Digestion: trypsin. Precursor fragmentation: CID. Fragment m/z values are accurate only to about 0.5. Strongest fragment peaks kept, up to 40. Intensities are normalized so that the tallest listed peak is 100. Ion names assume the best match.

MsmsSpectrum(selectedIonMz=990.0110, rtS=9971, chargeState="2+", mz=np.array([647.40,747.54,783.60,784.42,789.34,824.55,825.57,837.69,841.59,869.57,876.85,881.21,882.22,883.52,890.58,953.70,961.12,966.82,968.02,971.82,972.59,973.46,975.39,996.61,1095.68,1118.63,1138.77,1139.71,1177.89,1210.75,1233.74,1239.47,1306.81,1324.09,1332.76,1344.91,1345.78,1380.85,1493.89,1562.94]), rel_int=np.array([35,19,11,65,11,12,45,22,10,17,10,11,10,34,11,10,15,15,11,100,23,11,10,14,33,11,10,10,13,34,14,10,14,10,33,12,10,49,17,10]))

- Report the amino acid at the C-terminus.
  Arginine, symbol R.

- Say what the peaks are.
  [(647.40, "y(5)+"), (784.42, "y(6)+"), (883.52, "y(7)+"), (996.61, "y(8)+"), (1095.68, "y(9)+"), (1210.75, "y(10)+"), (1380.85, "y(12)+"), (1493.89, "y(13)+"), (747.54, "y(13)++"), (869.57, "y(15)++"), (1332.76, "b(12)+"), (1306.81, "y(11)-NH3+")]

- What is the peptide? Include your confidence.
  * IQEDIGLDVLVHGEFER(+10), 99%

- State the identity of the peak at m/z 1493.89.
  m/z 1493.89 corresponds to y(13)+, i.e. the last 13 residues (IGLDVLVHGEFER), charge 1+.